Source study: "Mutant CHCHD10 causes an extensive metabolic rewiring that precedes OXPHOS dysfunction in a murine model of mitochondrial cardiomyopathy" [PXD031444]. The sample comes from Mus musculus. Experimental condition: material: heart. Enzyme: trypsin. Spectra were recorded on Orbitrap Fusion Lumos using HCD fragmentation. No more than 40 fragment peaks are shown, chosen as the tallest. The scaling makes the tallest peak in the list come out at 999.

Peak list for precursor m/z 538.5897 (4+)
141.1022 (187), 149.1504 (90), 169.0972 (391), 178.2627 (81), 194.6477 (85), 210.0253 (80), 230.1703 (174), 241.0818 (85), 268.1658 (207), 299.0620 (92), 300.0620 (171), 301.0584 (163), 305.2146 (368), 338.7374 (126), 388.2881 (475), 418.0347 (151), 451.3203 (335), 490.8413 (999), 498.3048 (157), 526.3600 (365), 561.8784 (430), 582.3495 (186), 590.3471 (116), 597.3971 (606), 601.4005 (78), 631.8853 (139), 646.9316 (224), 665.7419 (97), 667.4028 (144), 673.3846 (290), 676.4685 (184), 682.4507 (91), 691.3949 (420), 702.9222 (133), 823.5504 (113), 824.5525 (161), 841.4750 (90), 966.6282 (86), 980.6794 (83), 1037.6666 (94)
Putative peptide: EEK[+304.2071]PAVAAAPK[+304.2071]K[+304.2071]
P(correct): 0.99
Calculated monoisotopic mass: 2150.3245 Da
Bonds covered: 8 of 11
Source protein: Alpha-crystallin B chain (Cryab, P23927)
Protein positions: 164-175
Identified fragments:
451.32 → y1
980.68 → y3
490.84 → y3++
526.36 → y4++
561.88 → y5++
597.40 → y6++
646.93 → y7++
682.45 → y8++
691.39 → b3
241.08 → b2-H2O
673.38 → b3-H2O
841.48 → b5-H2O
141.10 → int PA-CO
169.10 → int PA
268.17 → int PAV
601.40 → int K[+304.2071]PA
305.21 → intact tag